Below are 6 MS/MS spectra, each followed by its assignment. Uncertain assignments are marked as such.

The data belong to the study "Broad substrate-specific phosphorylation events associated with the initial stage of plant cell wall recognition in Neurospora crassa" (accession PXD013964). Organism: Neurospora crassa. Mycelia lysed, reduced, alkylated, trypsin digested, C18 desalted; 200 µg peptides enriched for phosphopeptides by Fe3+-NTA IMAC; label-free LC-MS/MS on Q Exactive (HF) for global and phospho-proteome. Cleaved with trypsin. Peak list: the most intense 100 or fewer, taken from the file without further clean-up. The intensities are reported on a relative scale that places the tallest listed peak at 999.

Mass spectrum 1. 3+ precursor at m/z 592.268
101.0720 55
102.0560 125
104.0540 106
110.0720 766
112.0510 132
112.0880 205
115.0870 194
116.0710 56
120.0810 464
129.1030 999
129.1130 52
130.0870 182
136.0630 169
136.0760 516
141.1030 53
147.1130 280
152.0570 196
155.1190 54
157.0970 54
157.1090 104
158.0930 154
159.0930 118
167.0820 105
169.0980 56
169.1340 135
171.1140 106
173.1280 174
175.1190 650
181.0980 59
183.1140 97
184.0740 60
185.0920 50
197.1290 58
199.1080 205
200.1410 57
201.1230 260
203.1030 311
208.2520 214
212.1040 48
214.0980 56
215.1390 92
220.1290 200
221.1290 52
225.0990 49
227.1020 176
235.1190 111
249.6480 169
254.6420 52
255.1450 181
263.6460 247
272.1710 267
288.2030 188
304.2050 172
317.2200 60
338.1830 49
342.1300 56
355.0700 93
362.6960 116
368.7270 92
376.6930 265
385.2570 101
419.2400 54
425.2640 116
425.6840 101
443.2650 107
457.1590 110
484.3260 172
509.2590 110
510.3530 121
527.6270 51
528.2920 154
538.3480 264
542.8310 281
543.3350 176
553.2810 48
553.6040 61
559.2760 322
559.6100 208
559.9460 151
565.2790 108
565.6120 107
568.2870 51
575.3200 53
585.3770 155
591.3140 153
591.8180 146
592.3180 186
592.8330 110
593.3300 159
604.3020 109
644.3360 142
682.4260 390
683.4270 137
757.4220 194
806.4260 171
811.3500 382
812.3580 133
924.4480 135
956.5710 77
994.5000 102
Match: RRGS(ph)SPELGGNNMYR as its M+1 isotope
Conf.: 65%
Alternatives: RRGSS(ph)PELGGNNMYR as its M+1 isotope, 30%
The doubt is over which residue is modified.
Interpreted peaks (top candidate): 102.06 [imm. E], 104.05 [imm. M], 112.09 [imm. R-NH3], 129.11 [a1], 136.08 [imm. Y], 157.11 [b2++], 158.09 [y1-NH3], 175.12 [y1], 220.13 [b4-H3PO4++], 235.12 [y3++], 263.65 [b5-H3PO4++], 338.18 [y2], 376.69 [b7-H3PO4++], 425.68 [b7++], 559.28 [precursor-H3PO4+++], 559.61 [precursor-H3PO4+++ iso1], 559.95 [precursor-H3PO4+++ iso2], 604.30 [b12-H3PO4++], 811.35 [y7], 812.36 [y7 iso1], 924.45 [y8]

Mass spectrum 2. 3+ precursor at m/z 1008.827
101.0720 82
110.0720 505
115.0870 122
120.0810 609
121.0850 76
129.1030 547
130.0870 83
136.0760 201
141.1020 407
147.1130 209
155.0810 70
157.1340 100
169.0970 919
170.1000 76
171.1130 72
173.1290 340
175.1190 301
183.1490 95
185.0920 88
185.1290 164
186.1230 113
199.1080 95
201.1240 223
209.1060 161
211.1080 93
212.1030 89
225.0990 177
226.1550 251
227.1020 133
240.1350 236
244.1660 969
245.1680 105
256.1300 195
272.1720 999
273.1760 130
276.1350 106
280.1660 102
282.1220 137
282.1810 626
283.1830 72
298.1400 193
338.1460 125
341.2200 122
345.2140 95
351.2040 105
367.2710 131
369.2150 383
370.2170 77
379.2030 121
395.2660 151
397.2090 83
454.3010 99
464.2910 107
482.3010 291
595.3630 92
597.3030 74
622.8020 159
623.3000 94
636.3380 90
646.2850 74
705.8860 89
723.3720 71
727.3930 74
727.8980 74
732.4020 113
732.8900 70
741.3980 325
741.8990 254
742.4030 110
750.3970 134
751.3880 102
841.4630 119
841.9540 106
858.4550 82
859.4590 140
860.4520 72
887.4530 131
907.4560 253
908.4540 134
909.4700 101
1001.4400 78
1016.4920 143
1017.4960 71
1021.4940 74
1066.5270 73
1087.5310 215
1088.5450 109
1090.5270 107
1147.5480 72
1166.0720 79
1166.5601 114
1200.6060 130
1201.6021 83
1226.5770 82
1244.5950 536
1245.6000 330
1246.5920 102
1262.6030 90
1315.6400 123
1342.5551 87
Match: LSPALIAEHGKDIQHAPGS(ph)NPSSGFSTPK as its M+1 isotope
Conf.: 98%
Interpreted peaks: 101.07 [imm. Q], 110.07 [imm. H], 120.08 [imm. F], 121.09 [imm. F iso1], 129.10 [y1-H2O], 130.09 [y1-NH3], 147.11 [y1], 173.13 [a2], 201.12 [b2], 226.16 [y2-H2O], 244.17 [y2], 245.17 [y2 iso1], 256.13 [internal SPA], 280.17 [b3-H2O], 282.18 [internal PAL], 283.18 [internal PAL iso1], 338.15 [internal AEH], 341.22 [a4], 345.21 [y3], 351.20 [b4-H2O], 369.22 [b4], 370.22 [b4 iso1], 395.27 [internal PALI], 454.30 [a5], 464.29 [b5-H2O], 482.30 [b5], 622.80 [y13-H3PO4++], 623.30 [y13-H3PO4++ iso1], 636.34 [y6], 723.37 [y7], 841.46 [b16++], 907.46 [y9], 908.45 [y9 iso1], 1021.49 [y10], 1090.53 [y11-H3PO4], 1147.55 [y12-H3PO4], 1166.07 [y23-H3PO4++], 1244.60 [y13-H3PO4], 1245.60 [y13-H3PO4 iso1], 1315.64 [y14-H3PO4]

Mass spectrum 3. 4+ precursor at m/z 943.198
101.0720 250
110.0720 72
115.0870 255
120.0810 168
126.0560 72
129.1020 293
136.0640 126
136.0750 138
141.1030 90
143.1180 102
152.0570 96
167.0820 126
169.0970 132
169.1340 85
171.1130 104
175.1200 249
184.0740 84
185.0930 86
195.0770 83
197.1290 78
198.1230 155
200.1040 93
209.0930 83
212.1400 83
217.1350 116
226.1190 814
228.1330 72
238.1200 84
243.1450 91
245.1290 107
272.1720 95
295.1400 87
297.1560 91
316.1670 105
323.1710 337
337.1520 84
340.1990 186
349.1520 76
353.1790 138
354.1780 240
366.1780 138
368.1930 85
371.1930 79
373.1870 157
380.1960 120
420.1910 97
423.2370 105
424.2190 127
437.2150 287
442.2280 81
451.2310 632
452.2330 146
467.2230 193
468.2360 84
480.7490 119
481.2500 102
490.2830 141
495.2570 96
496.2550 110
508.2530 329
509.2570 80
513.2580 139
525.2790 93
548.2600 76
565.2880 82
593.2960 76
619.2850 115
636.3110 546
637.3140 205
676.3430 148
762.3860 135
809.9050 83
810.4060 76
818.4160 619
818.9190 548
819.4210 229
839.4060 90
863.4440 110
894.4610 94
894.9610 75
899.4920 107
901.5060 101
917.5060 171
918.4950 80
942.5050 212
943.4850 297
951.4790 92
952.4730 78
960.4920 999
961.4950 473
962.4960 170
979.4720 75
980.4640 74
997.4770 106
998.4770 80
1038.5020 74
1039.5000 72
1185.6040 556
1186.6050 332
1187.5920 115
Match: AS(ph)PQAAQPFASPPANSPFQSAPPQQPQPTGTNPFAR as its M+2 isotope
Conf.: 85%
Interpreted peaks: 101.07 [imm. Q], 120.08 [imm. F], 175.12 [y1], 238.12 [b3-H3PO4], 297.16 [internal PQA], 316.17 [internal PFA], 323.17 [internal PPQ], 354.18 [internal PQQ], 366.18 [b4-H3PO4], 368.19 [internal PQAA], 373.19 [y7-NH3++], 380.20 [internal PPAN], 424.22 [internal PQPT], 437.22 [b5-H3PO4], 451.23 [internal PPQQ], 452.23 [internal PPQQ iso1], 467.22 [internal PPANS], 480.75 [y9++], 481.25 [y9++ iso1], 490.28 [y4], 496.26 [internal PQAAQ], 508.25 [b6-H3PO4], 509.26 [b6-H3PO4 iso1], 593.30 [y11++], 636.31 [b7-H3PO4], 637.31 [b7-H3PO4 iso1], 676.34 [internal PPQQPQ], 762.39 [y7], 809.91 [y15-NH3++], 810.41 [y15-NH3++ iso1], 818.42 [y15++], 818.92 [y15++ iso1], 819.42 [y15++ iso2], 863.44 [y8], 951.48 [b10-H3PO4], 960.49 [y9], 961.50 [y9 iso1], 962.50 [y9 iso2], 1038.50 [b11-H3PO4], 1039.50 [b11-H3PO4 iso1], 1185.60 [y11], 1186.61 [y11 iso1]

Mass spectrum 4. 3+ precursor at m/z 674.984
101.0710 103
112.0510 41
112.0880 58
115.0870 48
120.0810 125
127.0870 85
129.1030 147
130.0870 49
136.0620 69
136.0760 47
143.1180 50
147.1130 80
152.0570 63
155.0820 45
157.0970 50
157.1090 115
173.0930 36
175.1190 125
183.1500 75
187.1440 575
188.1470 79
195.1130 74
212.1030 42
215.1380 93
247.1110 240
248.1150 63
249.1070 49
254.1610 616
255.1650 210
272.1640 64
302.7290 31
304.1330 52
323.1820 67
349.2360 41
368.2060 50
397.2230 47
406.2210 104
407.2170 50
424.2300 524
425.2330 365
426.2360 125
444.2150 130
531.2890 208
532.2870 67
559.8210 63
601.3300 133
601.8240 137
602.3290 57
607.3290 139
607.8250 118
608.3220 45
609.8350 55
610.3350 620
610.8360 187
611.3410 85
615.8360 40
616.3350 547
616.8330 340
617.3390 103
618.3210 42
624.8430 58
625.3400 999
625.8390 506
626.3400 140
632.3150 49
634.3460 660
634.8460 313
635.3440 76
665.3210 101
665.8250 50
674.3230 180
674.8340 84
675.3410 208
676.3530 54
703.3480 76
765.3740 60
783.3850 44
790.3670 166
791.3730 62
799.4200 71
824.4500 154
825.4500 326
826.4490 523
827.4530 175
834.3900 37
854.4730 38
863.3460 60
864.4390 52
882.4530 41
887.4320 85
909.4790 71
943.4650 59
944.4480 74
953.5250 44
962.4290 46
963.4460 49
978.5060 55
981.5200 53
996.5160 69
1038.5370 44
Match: RPISMES(ph)VVGPN(deam)GSPASTR
Conf.: 85%
Interpreted peaks: 112.09 [imm. R-NH3], 157.11 [y1-H2O], 175.12 [y1], 254.16 [b2], 255.17 [b2 iso1], 349.24 [b3-H2O], 444.22 [y9++], 531.29 [y5], 618.32 [y6], 783.39 [b7-H3PO4], 790.37 [y8], 791.37 [y8 iso1], 863.35 [b7-H2O], 882.45 [b8-H3PO4], 887.43 [y9], 944.45 [y10], 962.43 [b8-H2O], 981.52 [b9-H3PO4], 1038.54 [b10-H3PO4]

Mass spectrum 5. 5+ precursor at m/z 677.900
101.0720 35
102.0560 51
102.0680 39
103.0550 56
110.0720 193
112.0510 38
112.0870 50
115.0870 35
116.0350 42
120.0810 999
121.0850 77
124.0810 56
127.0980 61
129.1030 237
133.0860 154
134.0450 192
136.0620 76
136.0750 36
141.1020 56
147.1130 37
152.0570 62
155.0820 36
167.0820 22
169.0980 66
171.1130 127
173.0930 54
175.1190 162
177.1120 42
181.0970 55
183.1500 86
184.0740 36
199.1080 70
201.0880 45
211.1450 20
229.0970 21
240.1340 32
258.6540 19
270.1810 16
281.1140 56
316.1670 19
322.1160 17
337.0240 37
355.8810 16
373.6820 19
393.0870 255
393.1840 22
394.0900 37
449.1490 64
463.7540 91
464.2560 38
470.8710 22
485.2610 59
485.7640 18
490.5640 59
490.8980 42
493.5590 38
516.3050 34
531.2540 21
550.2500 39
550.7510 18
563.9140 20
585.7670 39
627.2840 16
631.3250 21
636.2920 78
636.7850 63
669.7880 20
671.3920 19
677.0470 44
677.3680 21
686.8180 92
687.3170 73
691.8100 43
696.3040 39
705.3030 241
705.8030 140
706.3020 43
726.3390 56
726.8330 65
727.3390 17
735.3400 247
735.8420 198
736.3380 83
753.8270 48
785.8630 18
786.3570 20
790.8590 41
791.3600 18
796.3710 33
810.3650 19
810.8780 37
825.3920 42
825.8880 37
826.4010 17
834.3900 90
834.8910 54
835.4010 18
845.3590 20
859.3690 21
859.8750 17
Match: APSHWDSAVHHDS(ph)PLPTPTTATHDDDANRR as its M+1 isotope
Conf.: 60%
Alternatives: APSHWDS(ph)AVHHDSPLPTPTTATHDDDANRR as its M+1 isotope, 20%; APS(ph)HWDSAVHHDSPLPTPTTATHDDDANRR as its M+1 isotope, 10%
The doubt is over which residue is modified.
Interpreted peaks (top candidate): 110.07 [imm. H], 112.09 [imm. R-NH3], 141.10 [a2], 169.10 [b2], 175.12 [y1], 258.65 [y4++], 316.17 [y5++], 373.68 [y6++], 393.18 [b4], 490.56 [y13+++], 490.90 [y13+++ iso1], 516.31 [y4], 550.25 [y9++], 550.75 [y9++ iso1], 585.77 [y10++], 627.28 [y11-H2O++], 631.33 [y5], 636.29 [y11++], 686.82 [y12++], 687.32 [y12++ iso1], 705.30 [b19+++], 726.34 [y13-H2O++], 726.83 [y13-NH3++], 727.34 [y13-NH3++ iso1], 735.34 [y13++], 735.84 [y13++ iso1], 736.34 [y13++ iso2], 753.83 [b14-H3PO4++], 785.86 [y14++], 810.37 [b15-H3PO4++], 825.39 [y15-H2O++], 825.89 [y15-H2O++ iso1], 834.39 [y15++], 834.89 [y15++ iso1], 859.37 [b15++], 859.88 [b15++ iso1]

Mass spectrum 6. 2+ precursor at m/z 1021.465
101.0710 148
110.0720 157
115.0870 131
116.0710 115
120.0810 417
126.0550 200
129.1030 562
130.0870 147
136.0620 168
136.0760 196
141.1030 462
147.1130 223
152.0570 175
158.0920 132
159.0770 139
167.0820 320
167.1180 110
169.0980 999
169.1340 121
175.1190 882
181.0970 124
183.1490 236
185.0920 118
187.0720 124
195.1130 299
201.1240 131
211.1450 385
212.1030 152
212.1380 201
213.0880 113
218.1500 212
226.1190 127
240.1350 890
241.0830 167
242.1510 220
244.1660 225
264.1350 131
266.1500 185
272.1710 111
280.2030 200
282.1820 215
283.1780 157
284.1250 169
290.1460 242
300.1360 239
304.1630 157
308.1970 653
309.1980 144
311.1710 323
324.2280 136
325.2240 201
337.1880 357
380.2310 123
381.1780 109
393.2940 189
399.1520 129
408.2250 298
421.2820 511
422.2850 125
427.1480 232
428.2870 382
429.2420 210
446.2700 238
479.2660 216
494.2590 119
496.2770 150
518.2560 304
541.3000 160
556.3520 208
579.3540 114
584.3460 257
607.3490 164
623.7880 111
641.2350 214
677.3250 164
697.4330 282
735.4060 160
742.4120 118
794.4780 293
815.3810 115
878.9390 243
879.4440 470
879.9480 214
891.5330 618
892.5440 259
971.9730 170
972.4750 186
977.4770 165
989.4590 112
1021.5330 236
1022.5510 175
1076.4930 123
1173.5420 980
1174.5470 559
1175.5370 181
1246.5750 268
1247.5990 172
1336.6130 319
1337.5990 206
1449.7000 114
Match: DAPPLLYPSSSLS(ph)DVEDR as its M+1 isotope
Conf.: 55%
Alternatives: DAPPLLYPSSS(ph)LSDVEDR as its M+1 isotope, 5%
The doubt is over which residue is modified.
Interpreted peaks (top candidate): 136.08 [imm. Y], 158.09 [y1-NH3], 159.08 [a2], 175.12 [y1], 187.07 [b2], 266.15 [internal APP], 284.13 [b3], 290.15 [y2], 308.20 [internal PPL], 309.20 [internal PPL iso1], 324.23 [internal PLL], 381.18 [b4], 421.28 [internal PPLL], 422.29 [internal PPLL iso1], 494.26 [b5], 518.26 [y4], 579.35 [a6], 584.35 [internal PPLLY], 607.35 [b6], 815.38 [y7-H3PO4], 878.94 [y16-H3PO4++], 879.44 [y16-H3PO4++ iso1], 879.95 [y16-H3PO4++ iso2], 971.97 [precursor-H3PO4++], 972.48 [precursor-H3PO4++ iso1], 989.46 [y9-H3PO4], 1076.49 [y10-H3PO4], 1173.54 [y11-H3PO4], 1174.55 [y11-H3PO4 iso1], 1336.61 [y12-H3PO4], 1449.70 [y13-H3PO4]